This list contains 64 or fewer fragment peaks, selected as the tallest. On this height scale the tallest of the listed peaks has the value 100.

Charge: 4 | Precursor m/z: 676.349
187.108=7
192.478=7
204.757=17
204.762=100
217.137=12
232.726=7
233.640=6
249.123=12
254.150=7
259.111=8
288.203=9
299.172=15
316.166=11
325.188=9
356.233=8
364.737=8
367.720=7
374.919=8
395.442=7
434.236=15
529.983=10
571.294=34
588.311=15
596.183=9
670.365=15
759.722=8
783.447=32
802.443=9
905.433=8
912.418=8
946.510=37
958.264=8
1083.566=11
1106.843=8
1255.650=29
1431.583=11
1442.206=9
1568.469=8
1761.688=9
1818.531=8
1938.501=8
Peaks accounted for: y4 (434.24), y5 (571.29), y6 (670.37), y7 (783.45), y8 (946.51), y9 (1083.57), y11 (1255.65), b2 (187.11), b9 (905.43), b3-H2O (316.17), internal-IQG (299.17)
Best candidate: VSFEQAATAMIQGITAHYLVHTTGR (fairly high, 90%)
Modifications: none
Calculated mass: 2701.3646 Da
Bonds covered: 9 of 24
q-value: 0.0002
Neutral mass: 2701.367 Da
Stretches of unproven order: V1-S2, F3-A9, M10-I14, T15-A16, T22-R25

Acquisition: Digestion protease: trypsin. Data acquired on Q Exactive.